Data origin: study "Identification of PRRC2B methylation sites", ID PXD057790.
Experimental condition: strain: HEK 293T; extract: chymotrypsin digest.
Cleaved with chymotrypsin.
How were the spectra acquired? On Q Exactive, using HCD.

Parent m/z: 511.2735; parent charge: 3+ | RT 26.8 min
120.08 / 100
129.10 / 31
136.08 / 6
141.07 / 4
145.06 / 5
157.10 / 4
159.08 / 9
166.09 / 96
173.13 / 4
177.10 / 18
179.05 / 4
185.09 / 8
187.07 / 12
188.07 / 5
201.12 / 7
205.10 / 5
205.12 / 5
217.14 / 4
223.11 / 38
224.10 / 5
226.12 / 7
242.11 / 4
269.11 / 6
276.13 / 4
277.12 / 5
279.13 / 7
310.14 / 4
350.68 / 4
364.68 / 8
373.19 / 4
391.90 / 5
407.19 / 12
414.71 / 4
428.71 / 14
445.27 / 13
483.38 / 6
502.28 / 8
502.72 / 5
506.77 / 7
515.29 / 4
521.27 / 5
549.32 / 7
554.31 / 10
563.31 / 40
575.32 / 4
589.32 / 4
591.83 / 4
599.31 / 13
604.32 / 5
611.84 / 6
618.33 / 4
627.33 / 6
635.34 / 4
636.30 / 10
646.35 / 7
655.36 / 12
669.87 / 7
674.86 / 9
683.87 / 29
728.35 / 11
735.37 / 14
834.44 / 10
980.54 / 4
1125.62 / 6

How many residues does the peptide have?
A total of 14 residues.

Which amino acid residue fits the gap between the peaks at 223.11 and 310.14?
They sit 87.03 apart, and that matches serine (S) (residue mass 87.03).

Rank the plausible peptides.
1) GSNKKTKHMLPSGF (prob. 99%)

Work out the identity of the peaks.
166.09  y1
223.11  y2
310.14  y3
407.19  y4
145.06  b2
515.29  b5
506.77  b9++
1125.62  b10
563.31  b10++
611.84  b11++
655.36  b12++
683.87  b13++
205.10  y2-H2O
554.31  b10-H2O++
646.35  b12-H2O++
674.86  b13-H2O++
157.10  int PS-CO
185.09  int PS
224.10  int PSG-H2O
242.11  int PSG
269.11  int HM
120.08  immonium F

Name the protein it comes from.
Large ribosomal subunit protein eL32 (RPL32, P62910), residues 61 to 74.